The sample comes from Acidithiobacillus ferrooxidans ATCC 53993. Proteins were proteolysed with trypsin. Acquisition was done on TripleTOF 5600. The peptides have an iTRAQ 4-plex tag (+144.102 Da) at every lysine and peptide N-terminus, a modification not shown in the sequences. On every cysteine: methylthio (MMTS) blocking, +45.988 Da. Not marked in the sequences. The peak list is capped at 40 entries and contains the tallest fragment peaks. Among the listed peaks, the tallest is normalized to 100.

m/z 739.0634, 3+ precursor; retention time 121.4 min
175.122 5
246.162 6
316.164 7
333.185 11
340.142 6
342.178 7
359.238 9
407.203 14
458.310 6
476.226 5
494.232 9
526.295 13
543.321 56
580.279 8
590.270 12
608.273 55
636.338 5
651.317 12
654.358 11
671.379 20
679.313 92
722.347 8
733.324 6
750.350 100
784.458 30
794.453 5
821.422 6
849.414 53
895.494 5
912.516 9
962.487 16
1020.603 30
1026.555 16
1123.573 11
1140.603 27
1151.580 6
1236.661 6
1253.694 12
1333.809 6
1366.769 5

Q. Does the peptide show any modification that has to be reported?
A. No, there is none to report.

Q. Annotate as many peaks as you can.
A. 333.185 = y3+, 543.321 = y5+, 671.379 = y6+, 784.458 = y7+, 912.516 = y8+, 1026.555 = y9+, 1140.603 = y10+, 1253.694 = y11+, 1366.769 = y12+, 407.203 = b2+, 494.232 = b3+, 608.273 = b4+, 679.313 = b5+, 750.350 = b6+, 849.414 = b7+, 962.487 = b8+, 316.164 = y3-NH3+, 526.295 = y5-NH3+, 654.358 = y6-NH3+, 895.494 = y8-NH3+, 1123.573 = y10-NH3+, 1236.661 = y11-NH3+, 476.226 = b3-H2O+, 590.270 = b4-H2O+, 733.324 = b6-NH3+, 580.279 = a4+, 651.317 = a5+, 821.422 = a7+

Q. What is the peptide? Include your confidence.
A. FDSNAAVLLNNQLQPIGTR 99%

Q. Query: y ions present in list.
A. y3, y5, y6, y7, y8, y9, y10, y11 and y12.

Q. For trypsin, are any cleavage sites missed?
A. Missed sites: 0.